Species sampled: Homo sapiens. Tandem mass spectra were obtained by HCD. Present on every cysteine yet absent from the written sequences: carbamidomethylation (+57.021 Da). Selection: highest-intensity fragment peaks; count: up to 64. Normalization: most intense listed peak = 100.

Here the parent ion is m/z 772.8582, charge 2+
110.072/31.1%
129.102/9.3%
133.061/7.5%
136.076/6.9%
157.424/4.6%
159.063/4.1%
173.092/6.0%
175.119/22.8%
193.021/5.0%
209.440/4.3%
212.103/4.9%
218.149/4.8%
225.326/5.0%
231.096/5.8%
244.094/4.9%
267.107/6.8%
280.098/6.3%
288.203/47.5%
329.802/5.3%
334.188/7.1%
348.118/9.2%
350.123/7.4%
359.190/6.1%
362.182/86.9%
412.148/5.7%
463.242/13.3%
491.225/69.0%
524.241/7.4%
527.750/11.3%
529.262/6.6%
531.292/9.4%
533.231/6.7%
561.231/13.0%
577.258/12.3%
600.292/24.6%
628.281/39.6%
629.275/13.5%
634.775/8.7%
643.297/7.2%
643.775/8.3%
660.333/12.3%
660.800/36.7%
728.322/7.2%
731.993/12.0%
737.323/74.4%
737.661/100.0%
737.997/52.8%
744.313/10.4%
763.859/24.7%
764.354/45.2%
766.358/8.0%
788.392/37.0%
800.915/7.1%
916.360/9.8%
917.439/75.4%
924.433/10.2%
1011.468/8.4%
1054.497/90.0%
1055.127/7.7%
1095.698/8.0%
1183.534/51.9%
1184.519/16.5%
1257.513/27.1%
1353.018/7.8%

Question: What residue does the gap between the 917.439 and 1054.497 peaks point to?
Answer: Subtraction gives 137.058, which matches the residue mass of histidine (H) (137.059).

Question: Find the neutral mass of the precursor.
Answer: 1543.702 Da, from (m/z − 1.00728) × 2.

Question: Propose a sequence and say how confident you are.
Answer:
1. [Gln->pyro-Glu]-QIHEHEQENELR 0.99

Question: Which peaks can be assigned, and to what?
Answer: 110.072 [H immonium], 175.119 [y1+], 244.094 [internal-EN], 267.107 [internal-HE], 288.203 [y2+], 334.188 [a3+], 362.182 [b3+], 491.225 [b4+], 527.750 [y8++], 531.292 [y4+], 600.292 [a5+], 628.281 [b5+], 643.297 [y5-NH3+], 660.333 [y5+], 660.800 [y10++], 763.859 [p-H2O++], 764.354 [p-NH3++], 788.392 [y6+], 917.439 [y7+], 1054.497 [y8+], 1183.534 [y9+], 1257.513 [b10+]

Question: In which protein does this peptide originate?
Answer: Serine/threonine-protein kinase TAO3 (TAOK3, Q9H2K8), residues 447 to 458.

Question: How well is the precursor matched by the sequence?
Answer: With a calculated m/z of 772.8580, the error comes to +0.2 ppm.

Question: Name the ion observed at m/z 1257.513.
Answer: That's b10+ at m/z 1257.513, in other words the first 10 residues (QIHEHEQENE), charge 1+.

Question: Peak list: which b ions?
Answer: b3, b4, b5 and b10.